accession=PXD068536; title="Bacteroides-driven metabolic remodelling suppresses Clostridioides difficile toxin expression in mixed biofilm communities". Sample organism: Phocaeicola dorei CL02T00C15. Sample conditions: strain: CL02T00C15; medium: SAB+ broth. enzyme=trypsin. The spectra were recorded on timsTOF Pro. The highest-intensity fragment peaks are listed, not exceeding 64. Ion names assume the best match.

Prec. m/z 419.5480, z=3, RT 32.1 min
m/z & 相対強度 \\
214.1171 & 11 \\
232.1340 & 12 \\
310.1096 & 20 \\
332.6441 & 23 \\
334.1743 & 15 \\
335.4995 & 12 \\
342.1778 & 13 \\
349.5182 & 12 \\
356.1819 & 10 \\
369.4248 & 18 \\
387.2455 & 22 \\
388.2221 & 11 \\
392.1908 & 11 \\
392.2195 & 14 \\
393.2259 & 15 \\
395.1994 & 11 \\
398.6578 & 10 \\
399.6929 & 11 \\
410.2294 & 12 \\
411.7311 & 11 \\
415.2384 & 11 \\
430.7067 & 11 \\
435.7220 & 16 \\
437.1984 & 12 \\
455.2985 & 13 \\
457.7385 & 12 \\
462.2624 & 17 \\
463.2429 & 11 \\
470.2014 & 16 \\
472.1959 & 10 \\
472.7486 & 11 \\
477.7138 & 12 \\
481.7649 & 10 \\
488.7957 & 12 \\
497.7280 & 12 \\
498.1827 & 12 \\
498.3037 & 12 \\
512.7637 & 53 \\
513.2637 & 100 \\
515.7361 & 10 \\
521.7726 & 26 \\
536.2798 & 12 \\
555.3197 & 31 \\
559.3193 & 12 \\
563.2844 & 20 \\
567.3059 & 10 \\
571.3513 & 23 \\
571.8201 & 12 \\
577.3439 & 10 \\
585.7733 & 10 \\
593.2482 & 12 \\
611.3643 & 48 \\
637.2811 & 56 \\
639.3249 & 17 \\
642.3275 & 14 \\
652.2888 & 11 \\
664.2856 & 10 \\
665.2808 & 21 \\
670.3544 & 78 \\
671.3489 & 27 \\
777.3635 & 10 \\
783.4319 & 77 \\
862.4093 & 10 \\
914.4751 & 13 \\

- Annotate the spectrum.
  y4 498.3037; y5 555.3197; y6 670.3544; y7 783.4319; y7^2+ 392.2195; y8 914.4751; y8^2+ 457.7385; y9^2+ 521.7726; y9-18^2+ 512.7637; y9-17^2+ 513.2637

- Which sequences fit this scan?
  DVQMLDGHITK [high]